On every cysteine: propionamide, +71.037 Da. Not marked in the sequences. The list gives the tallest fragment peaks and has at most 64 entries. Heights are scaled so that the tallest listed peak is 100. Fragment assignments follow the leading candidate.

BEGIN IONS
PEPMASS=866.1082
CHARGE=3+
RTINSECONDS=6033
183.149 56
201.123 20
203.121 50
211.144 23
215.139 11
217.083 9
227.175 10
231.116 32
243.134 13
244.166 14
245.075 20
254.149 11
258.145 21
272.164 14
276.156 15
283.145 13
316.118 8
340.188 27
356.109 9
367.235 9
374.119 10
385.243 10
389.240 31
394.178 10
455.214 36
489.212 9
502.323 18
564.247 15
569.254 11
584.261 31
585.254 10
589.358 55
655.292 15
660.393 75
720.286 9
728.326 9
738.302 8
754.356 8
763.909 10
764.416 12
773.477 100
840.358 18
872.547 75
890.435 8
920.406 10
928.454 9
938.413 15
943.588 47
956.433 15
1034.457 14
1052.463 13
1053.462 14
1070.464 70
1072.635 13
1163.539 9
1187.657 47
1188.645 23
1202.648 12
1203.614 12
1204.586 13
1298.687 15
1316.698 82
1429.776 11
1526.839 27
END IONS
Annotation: y2 (276.156) | y3 (389.240) | y4 (502.323) | y5 (589.358) | y6 (660.393) | y7 (773.477) | y8 (872.547) | y9 (943.588) | y10 (1072.635) | y11 (1187.657) | y12 (1316.698) | y13 (1429.776) | y14 (1526.839) | y14²⁺ (763.909) | b2 (231.116) | b3 (394.178) | b8 (956.433) | b9 (1070.464) | y2-H2O (258.145) | y12-H2O (1298.687) | b5-H2O (564.247) | b6-H2O (738.302) | b8-H2O (938.413) | b9-H2O (1052.463) | a2 (203.121) | int PI-CO (183.149) | int SL (201.123) | int PI (211.144) | int IE-CO (215.139) | int ED-CO (217.083) | int LL (227.175) | int IE (243.134) | int ED (245.075) | int IAS-H2O (254.149) | int IAS (272.164) | int PIE (340.188) | int EDE-H2O (356.109) | int EDE (374.119) | int IASL (385.243) | int PIED (455.214) | int CSLN (489.212) | int PIEDE (584.261) | int PIEDEA (655.292) | y14²⁺ isotope (764.416) | b9-H2O isotope (1053.462)
Match: MVYSTCSLNPIEDEAVIASLLEK - 99%
Modifications: only the fixed ones
Chemical formula: C113H186N26O39S2
Precursor mass error: +8.3 ppm
Intensity explained: 85%
Source protein: RNA cytosine C(5)-methyltransferase NSUN2 (NSUN2, Q08J23)
Position in protein: 316-338
Organism: Homo sapiens
Stretches of unproven order: M1-V2, S4-L8, E22-K23

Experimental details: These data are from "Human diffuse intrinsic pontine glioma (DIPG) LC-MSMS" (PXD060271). This one is from Homo sapiens. Enzymatic digestion was performed using trypsin. Fragment spectra were generated by HCD and measured on Q Exactive HF.